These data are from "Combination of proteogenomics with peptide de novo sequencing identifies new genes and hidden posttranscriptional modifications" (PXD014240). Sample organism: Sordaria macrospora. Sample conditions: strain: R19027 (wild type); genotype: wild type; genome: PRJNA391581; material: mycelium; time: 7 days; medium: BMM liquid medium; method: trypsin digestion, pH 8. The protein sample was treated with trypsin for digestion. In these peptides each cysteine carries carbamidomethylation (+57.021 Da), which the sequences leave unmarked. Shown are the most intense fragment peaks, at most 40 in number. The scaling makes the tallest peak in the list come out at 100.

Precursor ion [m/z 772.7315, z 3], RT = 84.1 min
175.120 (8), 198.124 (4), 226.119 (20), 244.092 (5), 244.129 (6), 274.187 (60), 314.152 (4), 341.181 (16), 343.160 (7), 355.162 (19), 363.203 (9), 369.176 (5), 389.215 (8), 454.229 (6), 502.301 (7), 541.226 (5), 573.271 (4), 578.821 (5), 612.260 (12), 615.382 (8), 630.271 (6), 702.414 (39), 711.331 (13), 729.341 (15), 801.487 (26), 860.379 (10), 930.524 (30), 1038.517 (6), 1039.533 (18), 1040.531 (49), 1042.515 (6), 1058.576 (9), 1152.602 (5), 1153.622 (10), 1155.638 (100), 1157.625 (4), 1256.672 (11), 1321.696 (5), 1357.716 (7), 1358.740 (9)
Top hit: ESGIDGAVMVTTPQEVSLLDVR, 99%
Elemental formula: C98H166N26O36S; Error: +2.1 ppm; Backbone bonds with an ion: 15 of 21; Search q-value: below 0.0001; Protein match: Cytosolic Fe-S cluster assembly factor NBP35 (NBP35, A0A8S8ZC52); Order taken from the database: E1-A7
Matched peaks:
175.120 8 y1
198.124 4 int. PQ-CO
226.119 20 int. PQ
244.092 5 int. DGA
244.129 6 unknown
274.187 60 y2
314.152 4 unknown
341.181 16 unknown
343.160 7 int. GIDG
355.162 19 int. PQE
363.203 9 unknown
369.176 5 b4-H2O
389.215 8 y3
454.229 6 int. PQEV
502.301 7 y4
541.226 5 b6-H2O
573.271 4 unknown
578.821 5 unknown
612.260 12 b7-H2O
615.382 8 y5
630.271 6 b7
702.414 39 y6
711.331 13 b8-H2O
729.341 15 b8
801.487 26 y7
860.379 10 b9
930.524 30 y8
1038.517 6 unknown
1039.533 18 unknown
1040.531 49 unknown
1042.515 6 unknown
1058.576 9 y9
1152.602 5 unknown
1153.622 10 unknown
1155.638 100 y10
1157.625 4 unknown
1256.672 11 y11
1321.696 5 unknown
1357.716 7 y12
1358.740 9 unknown